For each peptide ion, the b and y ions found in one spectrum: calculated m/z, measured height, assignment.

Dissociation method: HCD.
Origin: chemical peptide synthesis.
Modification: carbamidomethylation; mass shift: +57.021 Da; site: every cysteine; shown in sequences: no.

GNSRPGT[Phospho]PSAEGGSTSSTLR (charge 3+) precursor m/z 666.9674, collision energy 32
<pre>
	172.072   10 [b(2)]
	175.119   80 [y(1)]
	288.203   20 [y(2)]
	375.650   10 [b(7)^2]
	389.251   50 [y(3)]
	415.205   30 [b(4)]
	424.177   40 [b(8)^2]
	467.693   30 [b(9)^2]
	476.283   150 [y(4)]
	503.211   60 [b(10)^2]
	563.315   340 [y(5)]
	567.732   20 [b(11)^2]
	596.243   20 [b(12)^2]
	625.305   160 [y(13)^2]
	664.362   260 [y(6)]
	668.270   20 [b(14)^2]
	750.293   180 [b(7)]
	751.394   220 [y(7)]
	808.416   360 [y(8)]
	865.437   999 [y(9)]
	934.378   20 [b(9)]
	994.480   280 [y(10)]
	1005.415   110 [b(10)]
	1065.517   130 [y(11)]
	1152.549   80 [y(12)]
	1249.602   20 [y(13)]
</pre>

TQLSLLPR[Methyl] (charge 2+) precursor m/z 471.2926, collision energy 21
<pre>
	230.114   889 [b(2)]
	286.187   110 [y(2)]
	343.198   220 [b(3)]
	356.739   10 [y(6)^2]
	399.271   140 [y(3)]
	420.769   40 [y(7)^2]
	430.230   50 [b(4)]
	512.355   130 [y(4)]
	543.314   20 [b(5)]
	599.388   559 [y(5)]
	656.398   30 [b(6)]
	712.472   999 [y(6)]
</pre>

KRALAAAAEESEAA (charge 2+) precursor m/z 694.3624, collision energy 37
<pre>
	161.092   639 [y(2)]
	285.203   80 [b(2)]
	290.135   50 [y(3)]
	341.722   330 [b(7)^2]
	356.240   50 [b(3)]
	377.240   420 [b(8)^2]
	441.761   549 [b(9)^2]
	469.325   130 [b(4)]
	506.283   500 [b(10)^2]
	540.362   270 [b(5)]
	549.799   340 [b(11)^2]
	611.399   509 [b(6)]
	614.320   240 [b(12)^2]
	649.839   30 [b(13)^2]
	682.436   849 [b(7)]
	753.473   919 [b(8)]
	882.516   999 [b(9)]
	1011.558   639 [b(10)]
	1098.590   180 [b(11)]
	1227.633   240 [b(12)]
</pre>

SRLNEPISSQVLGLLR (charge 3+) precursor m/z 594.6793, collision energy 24
<pre>
	175.119   50 [y(1)]
	244.140   10 [b(2)]
	286.200   40 [y(5)^2]
	288.203   90 [y(2)]
	300.659   30 [b(5)^2]
	335.734   30 [y(6)^2]
	349.185   380 [b(6)^2]
	399.763   40 [y(7)^2]
	401.287   70 [y(3)]
	405.727   160 [b(7)^2]
	443.279   60 [y(8)^2]
	449.243   220 [b(8)^2]
	458.309   789 [y(4)]
	471.267   40 [b(4)]
	486.795   50 [y(9)^2]
	492.759   80 [b(9)^2]
	556.788   300 [b(10)^2]
	571.393   999 [y(5)]
	591.864   80 [y(11)^2]
	600.310   330 [b(5)]
	606.323   579 [b(11)^2]
	662.865   170 [b(12)^2]
	670.461   460 [y(6)]
	691.375   60 [b(13)^2]
	697.363   100 [b(6)]
	747.917   30 [b(14)^2]
	798.520   150 [y(7)]
	804.459   20 [b(15)^2]
	810.447   390 [b(7)]
	885.552   120 [y(8)]
	897.479   150 [b(8)]
	972.584   330 [y(9)]
	984.511   50 [b(9)]
	1112.569   140 [b(10)]
	1211.638   50 [b(11)]
</pre>

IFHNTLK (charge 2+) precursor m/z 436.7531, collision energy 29
<pre>
	147.113   480 [y(1)]
	260.197   70 [y(2)]
	261.160   120 [b(2)]
	306.677   619 [y(5)^2]
	361.245   110 [y(3)]
	380.211   719 [y(6)^2]
	398.219   110 [b(3)]
	475.287   340 [y(4)]
	512.262   20 [b(4)]
	612.346   999 [y(5)]
	613.309   240 [b(5)]
	726.393   30 [b(6)]
	759.415   629 [y(6)]
</pre>

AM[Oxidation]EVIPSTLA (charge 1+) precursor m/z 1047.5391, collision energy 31
<pre>
	203.139   50 [y(2)]
	219.080   420 [b(2)]
	304.187   80 [y(3)]
	348.122   839 [b(3)]
	391.219   40 [y(4)]
	447.191   999 [b(4)]
	488.271   929 [y(5)]
	560.275   130 [b(5)]
	601.356   120 [y(6)]
	657.328   10 [b(6)]
	845.407   40 [b(8)]
</pre>

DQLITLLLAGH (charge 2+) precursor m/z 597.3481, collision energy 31
<pre>
	156.077   260 [y(1)]
	213.098   160 [y(2)]
	244.093   999 [b(2)]
	284.135   180 [y(3)]
	357.177   509 [b(3)]
	397.219   190 [y(4)]
	470.261   30 [b(4)]
	510.303   160 [y(5)]
	571.309   30 [b(5)]
	623.388   120 [y(6)]
	724.435   480 [y(7)]
	837.519   340 [y(8)]
	950.603   190 [y(9)]
</pre>

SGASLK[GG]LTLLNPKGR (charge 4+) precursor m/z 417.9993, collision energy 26
<pre>
	145.061   230 [b(2)]
	175.119   40 [y(1)]
	216.098   120 [b(3)]
	229.148   60 [y(4)^2]
	232.140   20 [y(2)]
	286.169   90 [y(5)^2]
	303.130   70 [b(4)]
	329.680   70 [b(6)^2]
	337.882   30 [y(9)^3]
	342.711   210 [y(6)^2]
	386.222   20 [b(7)^2]
	399.253   440 [y(7)^2]
	416.214   90 [b(5)]
	418.594   250 [y(10)^3]
	449.777   999 [y(8)^2]
	456.289   90 [y(11)^3]
	457.288   320 [y(4)]
	479.952   50 [b(13)^3]
	485.300   190 [y(12)^3]
	506.319   779 [y(9)^2]
	508.979   170 [y(13)^3]
	527.986   120 [y(14)^3]
	571.331   280 [y(5)]
	627.388   160 [y(10)^2]
	658.352   190 [b(6)]
	683.930   50 [y(11)^2]
	684.415   210 [y(6)]
	771.436   50 [b(7)]
	797.499   60 [y(7)]
	898.547   30 [y(8)]
</pre>

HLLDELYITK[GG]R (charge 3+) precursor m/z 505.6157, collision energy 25
<pre>
	175.119   50 [y(1)]
	251.150   60 [b(2)]
	259.656   60 [y(3)^2]
	304.656   10 [b(5)^2]
	316.198   230 [y(4)^2]
	361.198   30 [b(6)^2]
	364.234   30 [b(3)]
	397.730   230 [y(5)^2]
	417.257   130 [y(2)]
	442.729   80 [b(7)^2]
	454.272   20 [y(6)^2]
	479.261   90 [b(4)]
	499.271   40 [b(8)^2]
	518.305   999 [y(3)]
	549.795   30 [b(9)^2]
	608.304   609 [b(5)]
	631.389   829 [y(4)]
	721.388   979 [b(6)]
	794.452   430 [y(5)]
	884.451   559 [b(7)]
	997.535   30 [b(8)]
</pre>

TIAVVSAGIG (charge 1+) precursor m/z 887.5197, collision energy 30
<pre>
	215.139   290 [b(2)]
	246.145   40 [y(3)]
	286.176   999 [b(3)]
	317.182   50 [y(4)]
	385.245   919 [b(4)]
	404.214   30 [y(5)]
	484.313   190 [b(5)]
	503.282   50 [y(6)]
	571.345   50 [b(6)]
	642.382   30 [b(7)]
	699.404   150 [b(8)]
</pre>

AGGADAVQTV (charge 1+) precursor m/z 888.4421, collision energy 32
<pre>
	118.086   120 [y(1)]
	129.066   30 [b(2)]
	186.087   120 [b(3)]
	219.134   60 [y(2)]
	257.124   180 [b(4)]
	347.193   170 [y(3)]
	372.151   779 [b(5)]
	443.188   999 [b(6)]
	446.261   30 [y(4)]
	542.257   689 [b(7)]
	670.315   180 [b(8)]
	771.363   70 [b(9)]
</pre>

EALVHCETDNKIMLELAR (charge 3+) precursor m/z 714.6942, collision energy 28
<pre>
	175.119   150 [y(1)]
	201.087   140 [b(2)]
	314.171   210 [b(3)]
	359.240   60 [y(3)]
	413.239   120 [b(4)]
	487.297   30 [y(8)^2]
	488.283   140 [y(4)]
	544.318   270 [y(9)^2]
	550.298   60 [b(5)]
	601.367   250 [y(5)]
	649.296   150 [b(11)^2]
	652.356   60 [y(11)^2]
	705.838   370 [b(12)^2]
	710.329   60 [b(6)]
	732.407   999 [y(6)]
	796.892   240 [y(13)^2]
	839.372   60 [b(7)]
	845.491   599 [y(7)]
	865.422   669 [y(14)^2]
	914.956   230 [y(15)^2]
	971.498   170 [y(16)^2]
	1055.446   140 [b(9)]
</pre>